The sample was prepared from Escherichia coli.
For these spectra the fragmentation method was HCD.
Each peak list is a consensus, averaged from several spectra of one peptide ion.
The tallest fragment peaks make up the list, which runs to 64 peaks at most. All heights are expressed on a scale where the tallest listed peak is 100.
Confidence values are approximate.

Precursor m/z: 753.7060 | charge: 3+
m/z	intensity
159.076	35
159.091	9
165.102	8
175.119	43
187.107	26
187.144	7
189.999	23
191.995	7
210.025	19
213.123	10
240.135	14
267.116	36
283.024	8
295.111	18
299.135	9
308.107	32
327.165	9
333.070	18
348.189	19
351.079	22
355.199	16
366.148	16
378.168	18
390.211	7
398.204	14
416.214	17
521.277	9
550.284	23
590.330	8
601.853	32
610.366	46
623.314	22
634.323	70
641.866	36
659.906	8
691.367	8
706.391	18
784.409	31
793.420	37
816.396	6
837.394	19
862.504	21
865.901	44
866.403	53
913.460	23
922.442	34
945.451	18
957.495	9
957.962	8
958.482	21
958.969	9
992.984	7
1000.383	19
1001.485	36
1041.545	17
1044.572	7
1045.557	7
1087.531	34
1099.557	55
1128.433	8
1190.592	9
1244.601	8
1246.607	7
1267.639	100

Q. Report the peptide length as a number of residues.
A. 22 residues long.

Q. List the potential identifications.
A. TGVSAIGC[Carbamidomethyl]TL[Dioxidation]PEKEGHTVSGAR, 0.90; else TGVSALGC[Carbamidomethyl]TL[Dioxidation]PEKEGHTVSGAR, 0.05

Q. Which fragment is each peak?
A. 159.076 -> b2, 175.119 -> y1, 187.107 -> internal VS, 240.135 -> b3-H2O, 327.165 -> b4-H2O, 355.199 -> y7-H2O(2+), 390.211 -> y4, 398.204 -> b5-H2O, 416.214 -> b5, 521.277 -> y10(2+), 590.330 -> y6, 634.323 -> y12(2+), 784.409 -> y8, 837.394 -> y15(2+), 865.901 -> y16(2+), 866.403 -> y16(2+)+i, 913.460 -> y9, 922.442 -> y17(2+), 957.962 -> y18(2+), 992.984 -> y19-NH3(2+), 1001.485 -> y19(2+), 1041.545 -> y10, 1267.639 -> y12

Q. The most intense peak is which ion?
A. m/z: 1267.639 | Ion: y12 | Description: the last 12 residues (PEKEGHTVSGAR), charge 1+

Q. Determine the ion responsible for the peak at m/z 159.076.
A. Ion: b2. m/z: 159.076. Corresponds to the first 2 residues (TG), charge 1+.

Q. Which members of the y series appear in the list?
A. y1, y4, y6, y8, y9, y10, y12, y15, y16, y17, y18 and y19.